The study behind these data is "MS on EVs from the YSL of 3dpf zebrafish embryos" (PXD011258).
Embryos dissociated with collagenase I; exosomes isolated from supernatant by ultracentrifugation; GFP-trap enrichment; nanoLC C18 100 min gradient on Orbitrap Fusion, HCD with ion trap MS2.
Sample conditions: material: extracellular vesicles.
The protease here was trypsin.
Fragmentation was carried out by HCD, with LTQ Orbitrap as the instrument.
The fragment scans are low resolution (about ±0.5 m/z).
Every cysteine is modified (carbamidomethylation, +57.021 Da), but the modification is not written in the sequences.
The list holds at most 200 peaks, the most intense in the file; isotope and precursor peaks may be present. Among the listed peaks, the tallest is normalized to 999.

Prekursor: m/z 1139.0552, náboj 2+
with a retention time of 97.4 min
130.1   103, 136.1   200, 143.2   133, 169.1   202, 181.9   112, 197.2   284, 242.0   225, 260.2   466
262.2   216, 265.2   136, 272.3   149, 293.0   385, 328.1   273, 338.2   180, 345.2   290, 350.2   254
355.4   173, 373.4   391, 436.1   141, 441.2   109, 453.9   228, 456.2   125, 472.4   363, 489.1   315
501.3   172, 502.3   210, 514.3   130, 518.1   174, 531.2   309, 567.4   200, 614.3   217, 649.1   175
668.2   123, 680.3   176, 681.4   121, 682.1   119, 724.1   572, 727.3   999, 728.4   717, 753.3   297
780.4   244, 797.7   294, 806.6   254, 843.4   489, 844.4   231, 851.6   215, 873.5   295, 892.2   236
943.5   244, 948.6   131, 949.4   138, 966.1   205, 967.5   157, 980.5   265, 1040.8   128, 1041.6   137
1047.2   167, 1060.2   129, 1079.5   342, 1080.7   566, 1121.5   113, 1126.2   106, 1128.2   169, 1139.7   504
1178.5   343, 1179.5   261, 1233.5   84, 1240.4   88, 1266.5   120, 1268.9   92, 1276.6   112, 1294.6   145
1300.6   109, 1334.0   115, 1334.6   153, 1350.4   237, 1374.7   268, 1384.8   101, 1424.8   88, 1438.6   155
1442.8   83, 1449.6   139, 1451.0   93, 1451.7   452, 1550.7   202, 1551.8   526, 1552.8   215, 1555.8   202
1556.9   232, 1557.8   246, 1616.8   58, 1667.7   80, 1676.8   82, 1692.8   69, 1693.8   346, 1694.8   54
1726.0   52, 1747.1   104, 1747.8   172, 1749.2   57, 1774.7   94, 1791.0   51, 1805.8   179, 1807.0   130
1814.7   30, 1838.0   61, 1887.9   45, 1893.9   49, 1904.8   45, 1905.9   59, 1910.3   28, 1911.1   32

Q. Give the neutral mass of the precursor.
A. In daltons, 2276.096, from (m/z − 1.00728) × 2.

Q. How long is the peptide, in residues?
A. 22 amino acid residues.

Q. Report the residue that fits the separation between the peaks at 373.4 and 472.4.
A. They sit 99.0 apart, and that matches valine (V) (residue mass 99.1).

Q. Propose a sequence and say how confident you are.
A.
1. TTGIVLDAGDGVTHNVPVYEGY	secure

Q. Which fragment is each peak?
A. y6 727.3, b3 260.2, b15 1451.7, b4 373.4, b5 472.4, y10 1178.5, y21-H2O++ 1079.5, y4 531.2, b8-H2O 753.3, a4 345.2, y10 M+1 1179.5, y3-H2O 350.2, b10 943.5, b3-H2O 242.0, b16 1550.7, b6-H2O 567.4, Y immonium 136.1, y17 1805.8, y12 1334.6, y13 1449.6, y1 181.9, b18 1747.1, y16 1692.8, y18 M+1 1905.9, y18-NH3 1887.9, y18 1904.8, b19 M+1 1911.1, b19 1910.3